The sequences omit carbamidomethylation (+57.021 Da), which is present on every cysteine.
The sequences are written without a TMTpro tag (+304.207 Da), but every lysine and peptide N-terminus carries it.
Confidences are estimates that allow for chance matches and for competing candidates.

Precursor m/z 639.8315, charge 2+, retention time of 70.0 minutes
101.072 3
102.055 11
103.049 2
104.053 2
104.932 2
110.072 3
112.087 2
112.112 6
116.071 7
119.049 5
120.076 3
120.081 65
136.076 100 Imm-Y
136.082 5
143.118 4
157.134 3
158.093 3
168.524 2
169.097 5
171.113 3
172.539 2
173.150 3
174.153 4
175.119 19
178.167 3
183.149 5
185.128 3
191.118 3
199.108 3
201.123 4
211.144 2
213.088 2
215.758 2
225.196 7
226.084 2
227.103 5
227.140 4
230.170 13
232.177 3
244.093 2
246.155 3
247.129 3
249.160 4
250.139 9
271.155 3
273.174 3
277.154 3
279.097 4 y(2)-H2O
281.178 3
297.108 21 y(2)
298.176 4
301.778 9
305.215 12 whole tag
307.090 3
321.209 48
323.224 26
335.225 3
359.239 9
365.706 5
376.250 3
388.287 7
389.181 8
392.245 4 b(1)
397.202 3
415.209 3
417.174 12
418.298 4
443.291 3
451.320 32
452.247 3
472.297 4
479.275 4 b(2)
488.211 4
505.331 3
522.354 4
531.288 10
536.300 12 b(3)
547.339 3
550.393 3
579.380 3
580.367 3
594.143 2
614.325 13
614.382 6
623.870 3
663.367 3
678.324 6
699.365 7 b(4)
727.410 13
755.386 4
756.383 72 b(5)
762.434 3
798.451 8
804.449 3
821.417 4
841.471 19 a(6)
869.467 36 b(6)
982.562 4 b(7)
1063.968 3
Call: SSGYGLIYD, 0.99
PTMs: only the fixed ones
Chemical formula: C52[13C]7H88N10[15N]2O19
Monoisotopic mass: 1277.6464 Da
Share of listed intensity explained: 35%
Cleavages seen: 7 of 8
Observed mass: 1277.648 Da
Termini: one end was not made by the enzyme
Order not shown by the fragments: Y8-D9

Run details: The sample is from Arabidopsis thaliana. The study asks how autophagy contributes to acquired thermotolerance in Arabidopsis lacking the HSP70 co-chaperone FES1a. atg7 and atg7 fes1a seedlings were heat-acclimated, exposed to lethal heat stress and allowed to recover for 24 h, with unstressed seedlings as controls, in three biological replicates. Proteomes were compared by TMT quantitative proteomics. The sample: material: seedlings; medium: MS solid medium. Digestion was done with trypsin. Fragment spectra were generated by HCD and measured on Q Exactive HF.